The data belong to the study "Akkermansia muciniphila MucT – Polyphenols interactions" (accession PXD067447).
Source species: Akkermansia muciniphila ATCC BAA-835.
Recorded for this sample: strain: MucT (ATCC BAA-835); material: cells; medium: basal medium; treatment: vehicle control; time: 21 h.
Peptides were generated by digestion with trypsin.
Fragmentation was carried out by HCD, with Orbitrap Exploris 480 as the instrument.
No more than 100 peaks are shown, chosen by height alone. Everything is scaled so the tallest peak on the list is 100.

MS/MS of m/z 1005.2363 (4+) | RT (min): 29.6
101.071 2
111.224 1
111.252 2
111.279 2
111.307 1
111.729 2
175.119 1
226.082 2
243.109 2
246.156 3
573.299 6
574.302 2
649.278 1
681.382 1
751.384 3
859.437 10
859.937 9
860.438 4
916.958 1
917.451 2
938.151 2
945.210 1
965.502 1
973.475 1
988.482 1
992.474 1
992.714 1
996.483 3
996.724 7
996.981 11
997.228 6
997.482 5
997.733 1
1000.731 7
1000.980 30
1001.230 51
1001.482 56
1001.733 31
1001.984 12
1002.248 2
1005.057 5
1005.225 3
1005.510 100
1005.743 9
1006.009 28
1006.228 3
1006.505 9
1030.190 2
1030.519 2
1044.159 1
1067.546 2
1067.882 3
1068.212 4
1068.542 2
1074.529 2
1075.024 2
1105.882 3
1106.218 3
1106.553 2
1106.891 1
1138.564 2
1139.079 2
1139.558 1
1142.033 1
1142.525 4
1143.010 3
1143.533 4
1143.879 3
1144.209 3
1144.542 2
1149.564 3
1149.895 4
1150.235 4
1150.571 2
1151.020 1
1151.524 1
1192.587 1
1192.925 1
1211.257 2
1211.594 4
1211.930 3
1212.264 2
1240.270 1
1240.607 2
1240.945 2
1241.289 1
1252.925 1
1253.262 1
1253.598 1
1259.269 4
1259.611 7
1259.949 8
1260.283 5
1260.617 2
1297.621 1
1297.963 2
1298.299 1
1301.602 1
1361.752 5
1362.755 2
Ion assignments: y1 = 175.119; y2 = 246.156; y5 = 573.299; y14^2+ = 859.437; y15^2+ = 916.958; y18^2+ = 1074.529; y19^2+ = 1138.564; y26^3+ = 1067.546; y27^3+ = 1105.882; y28^3+ = 1149.564; y30^3+ = 1211.257; y31^3+ = 1240.270; y32^3+ = 1259.269; b2 = 243.109; b20^2+ = 1151.020; b2-NH3 = 226.082; b20-H2O^2+ = 1142.033; b20-NH3^2+ = 1142.525; a1 = 101.071; p-H2O^4+ = 1000.731; p-NH3^4+ = 1000.980; y5 isotope = 574.302; y14^2+ isotope = 859.937; y14^2+ 2nd isotope = 860.438; p-NH3^4+ isotope = 1001.230; p-NH3^4+ 2nd isotope = 1001.482; p-NH3^4+ 3rd isotope = 1001.733; y26^3+ isotope = 1067.882; y26^3+ 2nd isotope = 1068.212; y26^3+ 3rd isotope = 1068.542; y18^2+ isotope = 1075.024; y27^3+ isotope = 1106.218; y27^3+ 2nd isotope = 1106.553; y27^3+ 3rd isotope = 1106.891; y28^3+ isotope = 1149.895; y28^3+ 2nd isotope = 1150.235; y28^3+ 3rd isotope = 1150.571; b20^2+ isotope = 1151.524; y30^3+ isotope = 1211.594; y30^3+ 2nd isotope = 1211.930; y30^3+ 3rd isotope = 1212.264; y31^3+ isotope = 1240.607; y31^3+ 2nd isotope = 1240.945; y31^3+ 3rd isotope = 1241.289; y32^3+ isotope = 1259.611; y32^3+ 2nd isotope = 1259.949; y32^3+ 3rd isotope = 1260.283
Call: QNGSGQMDLFEERHLKTVDDFRHEYIIADTPEAR
Confidence: confident, 99%
Monoisotopic mass: 4016.9075 Da
Precursor mass error: +2.1 ppm
Share of listed intensity explained: 53%
Bonds covered: 13 of 33
Source protein: DNA polymerase I (polA, B2UNN5)
Protein positions: 334-367
Observed mass: 4016.916 Da